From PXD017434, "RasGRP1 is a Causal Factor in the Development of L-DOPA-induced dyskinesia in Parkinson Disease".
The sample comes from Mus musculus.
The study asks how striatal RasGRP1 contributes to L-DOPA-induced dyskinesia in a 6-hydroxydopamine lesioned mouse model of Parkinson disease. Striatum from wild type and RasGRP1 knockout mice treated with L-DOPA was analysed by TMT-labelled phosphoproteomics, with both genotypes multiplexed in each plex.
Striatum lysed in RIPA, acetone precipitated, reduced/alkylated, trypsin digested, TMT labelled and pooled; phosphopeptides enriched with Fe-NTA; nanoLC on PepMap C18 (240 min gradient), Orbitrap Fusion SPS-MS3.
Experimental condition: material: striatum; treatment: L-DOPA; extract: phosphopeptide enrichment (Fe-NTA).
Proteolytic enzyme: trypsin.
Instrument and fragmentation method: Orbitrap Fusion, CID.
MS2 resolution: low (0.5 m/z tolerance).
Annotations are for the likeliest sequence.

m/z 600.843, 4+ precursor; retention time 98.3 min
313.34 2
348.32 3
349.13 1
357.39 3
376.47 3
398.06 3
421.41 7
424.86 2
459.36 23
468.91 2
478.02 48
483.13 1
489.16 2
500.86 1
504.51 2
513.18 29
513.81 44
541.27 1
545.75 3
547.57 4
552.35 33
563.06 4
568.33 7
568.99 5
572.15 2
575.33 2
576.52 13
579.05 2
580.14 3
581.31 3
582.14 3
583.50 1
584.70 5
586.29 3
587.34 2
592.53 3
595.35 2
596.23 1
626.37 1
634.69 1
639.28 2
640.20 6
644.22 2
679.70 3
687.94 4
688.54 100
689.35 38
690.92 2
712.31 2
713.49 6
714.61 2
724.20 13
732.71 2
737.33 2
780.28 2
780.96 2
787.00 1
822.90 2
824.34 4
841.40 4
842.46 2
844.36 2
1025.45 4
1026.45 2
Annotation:
* 640.20 = y3
* 688.54 = y8^2
* 459.36 = y8^3
* 724.20 = y9^2
* 780.28 = y10^2
* 513.18 = b3
* 841.40 = b6
* 1025.45 = b8
* 639.28 = y8-98^2
* 824.34 = b6-17
* 586.29 = a4
* 576.52 = parent-98^4
* 842.46 = b6+i
* 1026.45 = b8+i
ID: (tmt)-ADPTVQLAPSPPK(tmt)S(ph)PK(tmt) (confidence 0.70); or (tmt)-ADPTVQLAPS(ph)PPK(tmt)SPK(tmt) (confidence 0.30)
Protein match: Protein piccolo (Pclo, Q9QYX7)
Neutral mass: 2399.343 Da